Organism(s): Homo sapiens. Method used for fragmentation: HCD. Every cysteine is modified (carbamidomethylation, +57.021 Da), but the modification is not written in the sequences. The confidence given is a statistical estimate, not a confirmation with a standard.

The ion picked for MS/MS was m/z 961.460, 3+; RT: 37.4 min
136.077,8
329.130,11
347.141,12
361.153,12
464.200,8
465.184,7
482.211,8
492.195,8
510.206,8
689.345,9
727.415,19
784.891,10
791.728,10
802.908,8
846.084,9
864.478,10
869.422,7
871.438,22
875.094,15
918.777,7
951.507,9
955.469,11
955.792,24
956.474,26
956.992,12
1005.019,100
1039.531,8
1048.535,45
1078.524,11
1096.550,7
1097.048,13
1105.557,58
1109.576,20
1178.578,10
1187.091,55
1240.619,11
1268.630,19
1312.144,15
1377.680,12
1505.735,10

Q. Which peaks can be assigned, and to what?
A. 136.08 = imm(Y); 329.13 = b4-H2O; 347.14 = b4; 482.21 = a5; 492.20 = b5-H2O; 510.21 = b5; 689.35 = y13^2; 727.42 = y7; 802.91 = y15^2; 864.48 = y8; 871.44 = y16^2; 875.09 = y24^3; 918.78 = y25^3; 951.51 = y9; 955.79 = p-NH3^3; 1005.02 = y19^2; 1039.53 = y20-H2O^2; 1048.54 = y20^2; 1096.55 = y21-H2O^2; 1097.05 = y21-NH3^2; 1105.56 = y21^2; 1109.58 = y11; 1178.58 = y22-NH3^2; 1187.09 = y22^2; 1240.62 = y12; 1268.63 = y23^2; 1312.14 = y24^2; 1377.68 = y13; 1505.74 = y14

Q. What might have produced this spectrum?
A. AGMSYYNSPGLHVQHMGTSHGITRPSP [99%]